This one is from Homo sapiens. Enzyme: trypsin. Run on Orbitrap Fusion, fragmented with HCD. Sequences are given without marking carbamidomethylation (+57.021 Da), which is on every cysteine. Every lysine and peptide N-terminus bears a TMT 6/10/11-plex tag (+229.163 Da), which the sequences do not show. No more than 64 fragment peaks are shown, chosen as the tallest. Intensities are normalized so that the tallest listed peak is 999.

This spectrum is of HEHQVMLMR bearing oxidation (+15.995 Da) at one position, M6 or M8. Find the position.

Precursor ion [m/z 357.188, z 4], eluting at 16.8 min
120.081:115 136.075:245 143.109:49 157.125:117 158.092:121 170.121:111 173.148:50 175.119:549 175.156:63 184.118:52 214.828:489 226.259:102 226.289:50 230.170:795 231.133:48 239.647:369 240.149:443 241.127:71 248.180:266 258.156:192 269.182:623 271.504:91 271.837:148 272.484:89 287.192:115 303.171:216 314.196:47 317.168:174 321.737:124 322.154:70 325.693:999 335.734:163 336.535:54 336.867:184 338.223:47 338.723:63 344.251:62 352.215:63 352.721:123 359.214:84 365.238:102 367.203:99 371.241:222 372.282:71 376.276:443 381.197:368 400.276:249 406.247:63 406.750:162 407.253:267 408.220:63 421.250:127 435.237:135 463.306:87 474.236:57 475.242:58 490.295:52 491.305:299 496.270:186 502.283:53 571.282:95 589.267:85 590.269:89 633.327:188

With the modification at M8, the peptide reads HEHQVMLM(ox)R. M8 accounts for y2 at 322.154 and y3 at 435.237, which M6 cannot do.

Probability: 95%
Assignments:
y1 +R	175.12
y2 +M(ox)	322.15
y3 +L	435.24
b1++ +H	184.12
b2 +E	496.27
b3 +H	633.33
b3++	317.17
b4++ +Q	381.20
y1-NH3	158.09
y2-CH4SO	258.16
y3-CH4SO	371.24
y4-CH4SO	502.28
whole tag	230.17